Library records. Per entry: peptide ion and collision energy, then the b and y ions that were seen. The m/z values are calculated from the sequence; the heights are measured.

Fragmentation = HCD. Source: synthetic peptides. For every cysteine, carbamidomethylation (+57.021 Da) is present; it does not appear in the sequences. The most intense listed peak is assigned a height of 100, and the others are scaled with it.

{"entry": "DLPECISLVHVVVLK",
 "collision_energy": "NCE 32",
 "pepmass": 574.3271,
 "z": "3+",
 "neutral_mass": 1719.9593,
 "ions": [[147.1128,37.1,"y1"],[229.1183,42.1,"b2"],[260.1969,30.7,"y2"],[347.7342,37.3,"y6 2+"],[359.2653,18.4,"y3"],[397.2683,9.7,"y7 2+"],[453.8104,3.7,"y8 2+"],[458.3337,25.9,"y4"],[497.3264,17.2,"y9 2+"],[557.4021,30.5,"y5"],[633.8838,59.7,"y11 2+"],[694.4610,51.3,"y6"],[698.4050,35.5,"y12 2+"],[746.9315,100.0,"y13 2+"],[793.5294,27.7,"y7"],[906.6135,14.1,"y8"],[993.6455,53.2,"y9"],[1106.7296,17.6,"y10"],[1266.7603,18.0,"y11"],[1395.8029,3.2,"y12"]]}

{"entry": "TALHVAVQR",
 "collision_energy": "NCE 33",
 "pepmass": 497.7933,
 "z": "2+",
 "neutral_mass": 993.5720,
 "ions": [[173.0921,28.7,"b2"],[175.1190,19.7,"y1"],[286.1761,1.5,"b3"],[303.1775,4.4,"y2"],[355.2088,91.9,"y6 2+"],[402.2459,9.5,"y3"],[411.7509,27.5,"y7 2+"],[423.2350,24.1,"b4"],[447.2694,9.8,"y8 2+"],[473.2831,79.5,"y4"],[522.3035,8.3,"b5"],[572.3515,100.0,"y5"],[593.3406,4.2,"b6"],[709.4104,57.1,"y6"],[820.4676,0.7,"b8"],[822.4944,15.9,"y7"],[893.5316,0.8,"y8"]]}

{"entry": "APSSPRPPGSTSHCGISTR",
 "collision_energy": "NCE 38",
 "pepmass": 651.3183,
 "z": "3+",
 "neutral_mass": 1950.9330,
 "ions": [[169.0972,26.5,"b2"],[175.1190,60.1,"y1"],[415.7005,21.4,"y7 2+"],[533.3042,44.1,"y5"],[678.8199,21.6,"y13 2+"],[693.3348,85.2,"y6"],[805.3968,43.4,"y15 2+"],[830.3937,44.6,"y7"],[848.9128,28.8,"y16 2+"],[892.4288,100.0,"y17 2+"],[934.4741,20.1,"b10"],[940.9552,24.3,"y18 2+"]]}

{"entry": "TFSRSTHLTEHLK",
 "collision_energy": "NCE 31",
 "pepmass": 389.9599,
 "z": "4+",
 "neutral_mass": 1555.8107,
 "ions": [[147.1128,100.0,"y1"],[176.1043,9.9,"y4 3+"],[249.1234,7.3,"b2"],[260.1969,19.2,"y2"],[370.7187,5.1,"y6 2+"],[397.2558,22.8,"y3"],[409.2012,6.8,"b7 2+"],[436.9055,39.9,"y11 3+"],[439.2481,19.8,"y7 2+"],[465.7432,21.2,"b8 2+"],[485.9283,45.1,"y12 3+"],[516.2671,11.0,"b9 2+"],[526.2984,13.4,"y4"],[533.2880,5.2,"y9 2+"],[579.2885,10.8,"b5"],[580.7884,6.1,"b10 2+"],[627.3461,57.7,"y5"],[654.8546,4.7,"y11 2+"],[680.3362,5.9,"b6"],[740.4301,24.5,"y6"],[817.3951,4.4,"b7"]]}